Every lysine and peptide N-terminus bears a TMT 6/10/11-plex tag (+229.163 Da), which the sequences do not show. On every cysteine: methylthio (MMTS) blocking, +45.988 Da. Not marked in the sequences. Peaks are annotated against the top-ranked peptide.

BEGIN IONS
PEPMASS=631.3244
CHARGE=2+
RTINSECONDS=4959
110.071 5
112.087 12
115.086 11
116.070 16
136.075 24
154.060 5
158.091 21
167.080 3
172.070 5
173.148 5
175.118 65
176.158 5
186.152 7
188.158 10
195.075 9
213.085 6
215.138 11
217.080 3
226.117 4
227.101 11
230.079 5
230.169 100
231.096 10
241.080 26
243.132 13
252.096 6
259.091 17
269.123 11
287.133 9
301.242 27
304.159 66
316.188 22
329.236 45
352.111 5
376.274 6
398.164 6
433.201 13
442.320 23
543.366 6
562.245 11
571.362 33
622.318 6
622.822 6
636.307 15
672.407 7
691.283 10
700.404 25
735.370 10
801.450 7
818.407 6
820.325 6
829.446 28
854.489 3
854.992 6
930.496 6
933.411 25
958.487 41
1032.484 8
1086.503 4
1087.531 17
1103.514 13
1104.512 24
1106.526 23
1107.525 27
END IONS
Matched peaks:
y_1	175.12
y_2	304.16
y_3	433.20
y_4	562.25
b_4	700.40
b_5	829.45
b_6	958.49
b_7	1087.53
y_1-NH3	158.09
y_2-NH3	287.13
a_4	672.41
a_5	801.45
a_6	930.50
parent-H2O++	622.32
imm R-NH3	112.09
tag ion	230.17
parent-H2O++ 13C	622.82
Assignment: IEDLEEER
Chance of being right: 90%
Theoretical neutral mass: 1260.6401 Da
Intensity explained: 43%
Bonds covered: 4 of 7
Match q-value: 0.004
Observed mass: 1260.634 Da
Order not fixed by the main ion series: I1-L4

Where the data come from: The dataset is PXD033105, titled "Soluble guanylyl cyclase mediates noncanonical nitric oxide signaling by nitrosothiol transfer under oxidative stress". The study's record names Mus musculus and Rattus norvegicus. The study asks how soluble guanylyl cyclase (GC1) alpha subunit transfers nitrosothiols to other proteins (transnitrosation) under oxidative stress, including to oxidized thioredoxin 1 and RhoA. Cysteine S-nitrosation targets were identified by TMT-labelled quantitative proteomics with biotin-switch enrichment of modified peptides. Protease used: trypsin. Spectra were acquired on Q Exactive HF.